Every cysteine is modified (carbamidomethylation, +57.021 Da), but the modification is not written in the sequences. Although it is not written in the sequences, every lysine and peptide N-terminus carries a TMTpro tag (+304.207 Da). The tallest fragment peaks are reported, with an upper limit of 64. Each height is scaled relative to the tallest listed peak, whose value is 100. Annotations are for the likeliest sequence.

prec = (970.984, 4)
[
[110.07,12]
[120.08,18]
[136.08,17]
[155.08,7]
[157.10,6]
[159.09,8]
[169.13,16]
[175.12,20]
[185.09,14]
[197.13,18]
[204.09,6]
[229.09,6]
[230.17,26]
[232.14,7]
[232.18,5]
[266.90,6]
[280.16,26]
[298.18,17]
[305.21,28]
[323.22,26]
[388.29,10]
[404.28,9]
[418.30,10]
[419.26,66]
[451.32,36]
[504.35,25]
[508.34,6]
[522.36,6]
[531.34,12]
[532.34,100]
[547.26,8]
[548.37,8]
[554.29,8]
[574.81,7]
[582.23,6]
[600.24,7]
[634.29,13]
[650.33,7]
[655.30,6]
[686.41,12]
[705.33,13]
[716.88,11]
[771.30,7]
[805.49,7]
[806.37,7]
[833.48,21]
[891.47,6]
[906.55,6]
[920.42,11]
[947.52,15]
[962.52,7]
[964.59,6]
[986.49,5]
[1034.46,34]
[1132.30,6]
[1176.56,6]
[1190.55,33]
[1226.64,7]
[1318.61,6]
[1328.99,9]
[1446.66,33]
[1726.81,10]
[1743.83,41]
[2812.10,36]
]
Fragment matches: [(175.12, "y1 +R"), (547.26, "y5"), (634.29, "y6 +S"), (705.33, "y7 +A"), (806.37, "y8 +T"), (920.42, "y9 +N"), (1034.46, "y10 +N"), (1190.55, "y12 +GV"), (1318.61, "y13 +Q"), (1446.66, "y15 +GA"), (1743.83, "y18 +PSI"), (419.26, "b1 +N"), (532.34, "b2 +I"), (686.41, "b4 +PG"), (833.48, "b5 +F"), (947.52, "b6 +N"), (1726.81, "y18-NH3"), (504.35, "a2"), (805.49, "a5"), (155.08, "internal-PG"), (157.10, "internal-GV"), (169.13, "internal-PV-CO"), (185.09, "internal-PS"), (197.13, "internal-PV"), (229.09, "internal-NN"), (280.16, "internal-PVT-H2O"), (298.18, "internal-PVT"), (554.29, "internal-PSIGAQ"), (120.08, "Imm-F"), (136.08, "Imm-Y"), (305.21, "whole tag")]
Assignment: NIPGFNNSGNISSAPVTYPSIGAQGVNNTASGNNSR 90%
Monoisotopic mass: 3879.9061 Da; Source protein: ATP-dependent RNA helicase DDX42 (Ddx42, Q810A7); Protein's organism: Mus musculus

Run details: The sample under study is from Mus musculus. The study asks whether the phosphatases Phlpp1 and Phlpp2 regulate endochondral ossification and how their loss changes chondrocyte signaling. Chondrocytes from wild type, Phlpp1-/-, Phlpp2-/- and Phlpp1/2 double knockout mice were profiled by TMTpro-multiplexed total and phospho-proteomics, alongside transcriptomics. Sample conditions: material: chondrocytes; extract: total protein (unenriched); fraction: 09. Digestion: trypsin. Instrument for these spectra: Orbitrap Fusion Lumos.